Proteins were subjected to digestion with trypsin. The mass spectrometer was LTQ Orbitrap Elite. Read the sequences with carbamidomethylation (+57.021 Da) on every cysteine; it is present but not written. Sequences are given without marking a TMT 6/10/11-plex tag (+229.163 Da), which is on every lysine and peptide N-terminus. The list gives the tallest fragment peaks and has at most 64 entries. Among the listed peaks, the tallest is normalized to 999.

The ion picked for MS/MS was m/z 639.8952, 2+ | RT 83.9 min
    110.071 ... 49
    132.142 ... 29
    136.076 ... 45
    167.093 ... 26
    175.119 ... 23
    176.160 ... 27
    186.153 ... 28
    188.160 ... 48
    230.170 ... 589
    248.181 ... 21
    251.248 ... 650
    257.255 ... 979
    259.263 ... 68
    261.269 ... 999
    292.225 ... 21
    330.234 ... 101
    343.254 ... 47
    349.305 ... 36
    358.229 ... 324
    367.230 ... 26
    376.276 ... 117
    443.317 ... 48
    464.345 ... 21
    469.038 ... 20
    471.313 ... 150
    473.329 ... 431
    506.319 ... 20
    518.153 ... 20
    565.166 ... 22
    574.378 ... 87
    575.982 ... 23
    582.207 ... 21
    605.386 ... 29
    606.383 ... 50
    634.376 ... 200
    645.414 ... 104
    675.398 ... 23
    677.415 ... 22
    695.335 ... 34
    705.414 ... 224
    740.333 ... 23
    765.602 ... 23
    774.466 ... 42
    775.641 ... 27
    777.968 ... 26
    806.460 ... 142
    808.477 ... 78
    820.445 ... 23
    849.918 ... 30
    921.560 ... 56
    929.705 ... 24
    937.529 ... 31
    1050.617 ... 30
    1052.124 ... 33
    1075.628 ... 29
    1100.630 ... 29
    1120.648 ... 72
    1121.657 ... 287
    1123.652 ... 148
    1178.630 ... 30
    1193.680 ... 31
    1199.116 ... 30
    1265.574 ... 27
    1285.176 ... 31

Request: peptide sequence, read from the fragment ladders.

For precursor m/z 639.8952 and charge 2+: neutral mass 1277.776 Da.

Take water plus a proton (19.018) as the start and read the y series from the C-terminus:
y1 376.276: +357.258 = K(+229.16)
y2 473.329: +97.053 = P
y3 574.378: +101.049 = T
y4 645.414: +71.036 = A
y5 808.477: +163.063 = Y
y6 921.560: +113.083 = L/I
Subtract the last y ion from the whole peptide (MH+): 357.22 = Q with the terminal +229.16

b ladder as read from the N-terminus, with a proton (1.007) as the base:
b1 358.229: +357.222 = Q with the terminal +229.16
b2 471.313: +113.084 = L/I
b3 634.376: +163.063 = Y
b4 705.414: +71.038 = A
b5 806.460: +101.046 = T
Subtracting water and the last b ion from MH+: 454.31 = a gap consistent with K(+229.16) + P

The spectrum matches QLYATPK, whose calculated mass is 1277.775 Da. The steps do not tell L from I, so the letters chosen there are not shown by the ladders.

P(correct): 99%
Labelled peaks: 376.276: y1; 473.329: y2; 574.378: y3; 645.414: y4; 808.477: y5; 921.560: y6; 358.229: b1; 471.313: b2; 634.376: b3; 705.414: b4; 806.460: b5; 330.234: a1; 443.317: a2; 606.383: a3; 677.415: a4; 136.076: Y immonium; 230.170: cleaved tag
Further peaks fit a co-eluting peptide: IYVGNQK [z=2] - 506.319: b2; 605.386: b3; 675.398: y4; 774.466: y5; 937.529: y6